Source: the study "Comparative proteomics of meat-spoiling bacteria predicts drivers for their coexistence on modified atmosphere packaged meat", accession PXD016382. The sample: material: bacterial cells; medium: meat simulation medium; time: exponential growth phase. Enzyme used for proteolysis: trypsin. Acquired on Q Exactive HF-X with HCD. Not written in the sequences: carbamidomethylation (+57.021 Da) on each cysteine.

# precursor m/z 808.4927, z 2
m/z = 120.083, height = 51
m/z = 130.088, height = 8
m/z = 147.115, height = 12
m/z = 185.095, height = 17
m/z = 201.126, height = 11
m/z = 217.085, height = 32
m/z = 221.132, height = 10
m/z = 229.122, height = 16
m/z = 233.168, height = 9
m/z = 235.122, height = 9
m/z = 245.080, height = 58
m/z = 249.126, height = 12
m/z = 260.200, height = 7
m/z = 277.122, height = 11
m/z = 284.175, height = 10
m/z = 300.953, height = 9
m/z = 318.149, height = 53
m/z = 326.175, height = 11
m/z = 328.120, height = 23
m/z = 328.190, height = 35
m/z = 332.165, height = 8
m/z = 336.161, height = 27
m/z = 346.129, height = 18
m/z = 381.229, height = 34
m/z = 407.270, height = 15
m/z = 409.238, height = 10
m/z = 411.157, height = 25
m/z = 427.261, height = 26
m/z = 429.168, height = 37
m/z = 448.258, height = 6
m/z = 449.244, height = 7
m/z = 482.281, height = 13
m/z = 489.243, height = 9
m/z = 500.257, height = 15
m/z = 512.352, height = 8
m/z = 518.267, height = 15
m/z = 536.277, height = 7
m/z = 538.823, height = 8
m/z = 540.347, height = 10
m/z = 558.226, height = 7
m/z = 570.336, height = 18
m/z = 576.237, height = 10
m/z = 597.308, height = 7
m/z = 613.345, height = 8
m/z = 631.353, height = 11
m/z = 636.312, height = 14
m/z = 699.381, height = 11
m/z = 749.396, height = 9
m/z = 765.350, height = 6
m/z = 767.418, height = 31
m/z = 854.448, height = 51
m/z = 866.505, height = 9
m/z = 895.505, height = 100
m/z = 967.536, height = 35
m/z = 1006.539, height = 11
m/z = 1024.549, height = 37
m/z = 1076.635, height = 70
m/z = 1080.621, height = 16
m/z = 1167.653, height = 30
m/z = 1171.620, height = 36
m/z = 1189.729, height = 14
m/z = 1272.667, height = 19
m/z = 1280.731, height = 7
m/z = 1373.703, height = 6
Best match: N[Deamidated]LVVLPIVGSTIPHR (moderate, 70%)
Assignments: {"1076.635": "y10", "328.190": "b3", "767.418": "y7", "427.261": "b4", "229.122": "b2", "1189.729": "y11", "201.126": "a2", "540.347": "b5", "409.238": "y3", "866.505": "y8", "538.823": "y10(2+)", "512.352": "a5"}